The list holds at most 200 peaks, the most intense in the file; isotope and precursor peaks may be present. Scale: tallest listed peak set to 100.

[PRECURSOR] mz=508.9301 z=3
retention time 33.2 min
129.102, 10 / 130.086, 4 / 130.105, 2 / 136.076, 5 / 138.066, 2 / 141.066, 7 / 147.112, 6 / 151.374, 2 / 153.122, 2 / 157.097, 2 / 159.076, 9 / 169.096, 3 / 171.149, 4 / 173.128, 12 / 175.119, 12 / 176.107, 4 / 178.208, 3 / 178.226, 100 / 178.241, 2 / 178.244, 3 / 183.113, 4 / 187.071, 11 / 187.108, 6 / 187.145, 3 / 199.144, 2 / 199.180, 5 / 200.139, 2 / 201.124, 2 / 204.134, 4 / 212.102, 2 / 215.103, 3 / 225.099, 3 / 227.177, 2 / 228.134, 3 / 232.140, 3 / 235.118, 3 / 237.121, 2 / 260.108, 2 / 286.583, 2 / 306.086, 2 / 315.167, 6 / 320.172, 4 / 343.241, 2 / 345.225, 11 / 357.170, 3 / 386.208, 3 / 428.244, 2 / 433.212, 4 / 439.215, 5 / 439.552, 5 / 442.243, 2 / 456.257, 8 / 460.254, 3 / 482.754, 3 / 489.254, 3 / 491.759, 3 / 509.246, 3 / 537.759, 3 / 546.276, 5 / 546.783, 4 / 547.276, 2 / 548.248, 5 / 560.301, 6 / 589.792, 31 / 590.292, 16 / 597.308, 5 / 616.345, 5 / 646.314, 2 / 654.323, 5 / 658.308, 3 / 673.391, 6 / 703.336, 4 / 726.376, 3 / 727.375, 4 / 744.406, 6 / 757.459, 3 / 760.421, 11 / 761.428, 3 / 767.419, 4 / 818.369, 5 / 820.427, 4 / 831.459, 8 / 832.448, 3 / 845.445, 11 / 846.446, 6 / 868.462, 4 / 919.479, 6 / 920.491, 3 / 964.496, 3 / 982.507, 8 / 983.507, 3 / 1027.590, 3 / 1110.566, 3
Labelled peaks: 175.12: y(1), 232.14: y(2), 345.23: y(3), 460.25: y(4), 616.35: y(6), 744.41: y(7), 845.45: y(8), 982.51: y(9), 491.76: y(9)++, 1110.57: y(10), 215.10: b(2), 442.24: y(4)-H2O, 726.38: y(7)-H2O, 727.38: y(7)-NH3, 964.50: y(9)-H2O, 482.75: y(9)-H2O++, 187.11: a(2), 846.45: y(8) 13C, 983.51: y(9) 13C
Possible sequences:
#1 VDSIQHTQGVDIGR | 0.99
Chemical formula: C63H105N21O23
Calculated monoisotopic mass: 1523.7692 Da
Precursor mass error: -0.5 ppm
Explained intensity: 18%
Cleavages seen: 10 of 13
Precursor neutral mass: 1523.768 Da
Stretches of unproven order: V1-D2, S3-I4, G9-V10

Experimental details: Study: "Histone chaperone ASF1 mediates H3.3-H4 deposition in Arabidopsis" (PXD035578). The sample derives from Arabidopsis thaliana. The study asks whether the Arabidopsis histone chaperone ASF1 works with the HIRA (H3.3) or CAF-1 (H3.1) deposition pathway. Immunoprecipitation-mass spectrometry of tagged ASF1A and ASF1B from inflorescences identified interacting proteins, alongside genetic, chromatin and transcriptomic analyses of asf1 mutants. Experimental condition: strain: Col-0; method: IP-MS, 140 min gradient, Orbitrap. Proteins were subjected to digestion with trypsin. Ions fragmented via HCD.